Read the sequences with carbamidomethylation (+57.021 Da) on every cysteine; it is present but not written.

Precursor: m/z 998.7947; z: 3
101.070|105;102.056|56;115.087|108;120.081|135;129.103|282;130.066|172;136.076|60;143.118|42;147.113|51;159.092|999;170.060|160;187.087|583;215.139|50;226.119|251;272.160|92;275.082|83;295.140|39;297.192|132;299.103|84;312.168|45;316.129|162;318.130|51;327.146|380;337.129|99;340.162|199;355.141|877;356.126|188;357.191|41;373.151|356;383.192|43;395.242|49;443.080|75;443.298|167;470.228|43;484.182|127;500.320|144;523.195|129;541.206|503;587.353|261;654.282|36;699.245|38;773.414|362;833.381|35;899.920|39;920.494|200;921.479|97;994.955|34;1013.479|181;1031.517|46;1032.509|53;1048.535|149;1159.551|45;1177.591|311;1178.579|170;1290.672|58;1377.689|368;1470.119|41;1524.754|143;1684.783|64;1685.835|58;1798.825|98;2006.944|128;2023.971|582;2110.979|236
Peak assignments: 147.113: y1, 443.298: y4, 500.320: y5, 587.353: y6, 773.414: y8, 920.494: y9, 1048.535: y10, 1177.591: y11, 1290.672: y12, 1377.689: y13, 1524.754: y14, 1684.783: y15, 1798.825: y16, 899.920: y16++, 2023.971: y18, 2110.979: y19, 355.141: b3, 484.182: b4, 541.206: b5, 654.282: b6, 129.103: y1-H2O, 1031.517: y10-NH3, 2006.944: y18-NH3, 337.129: b3-H2O, 523.195: b5-H2O, 327.146: a3, 215.139: internal-LT, 226.119: internal-PQ, 272.160: internal-GLT, 275.082: internal-NC, 297.192: internal-PAK, 316.129: internal-WE, 318.130: internal-TES, 340.162: internal-PQN, 373.151: internal-GWE, 101.070: Imm-Q, 102.056: Imm-E, 120.081: Imm-F, 159.092: Imm-W
Proposed sequence: (-17.03)-QGWEGLTESPQNCFSIEQFGESGPAKK
Confidence: 99%
Mods: cyclisation to pyroglutamate on the N-terminus | Error: +4.0 ppm | Explained intensity: 77% | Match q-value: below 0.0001 | Neutral mass: 2993.362 Da

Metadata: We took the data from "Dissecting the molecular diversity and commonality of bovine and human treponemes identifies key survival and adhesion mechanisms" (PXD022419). The sample: material: cell pellet. The sample was digested using trypsin. Analysis was carried out on Q Exactive.